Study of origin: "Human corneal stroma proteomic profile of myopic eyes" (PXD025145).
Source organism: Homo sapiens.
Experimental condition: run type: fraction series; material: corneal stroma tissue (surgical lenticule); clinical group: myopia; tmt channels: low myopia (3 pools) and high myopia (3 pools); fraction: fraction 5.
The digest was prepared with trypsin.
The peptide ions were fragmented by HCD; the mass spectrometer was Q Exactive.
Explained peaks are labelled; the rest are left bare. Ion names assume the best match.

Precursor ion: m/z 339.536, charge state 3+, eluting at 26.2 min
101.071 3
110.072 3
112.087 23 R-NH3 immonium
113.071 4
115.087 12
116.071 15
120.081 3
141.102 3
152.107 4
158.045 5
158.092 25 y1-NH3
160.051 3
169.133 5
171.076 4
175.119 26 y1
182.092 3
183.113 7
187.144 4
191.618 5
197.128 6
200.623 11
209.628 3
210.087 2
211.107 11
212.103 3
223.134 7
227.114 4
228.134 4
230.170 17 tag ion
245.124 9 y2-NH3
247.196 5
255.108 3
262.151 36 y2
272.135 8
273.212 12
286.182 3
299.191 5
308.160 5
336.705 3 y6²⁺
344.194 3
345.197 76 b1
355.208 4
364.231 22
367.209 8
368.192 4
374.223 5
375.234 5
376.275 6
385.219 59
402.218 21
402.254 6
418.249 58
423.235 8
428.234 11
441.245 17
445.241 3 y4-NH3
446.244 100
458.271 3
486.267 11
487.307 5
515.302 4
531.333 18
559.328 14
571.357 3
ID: (tmt)-DIPISSR
Assignment confidence: 0.60
Other candidates: other, 0.40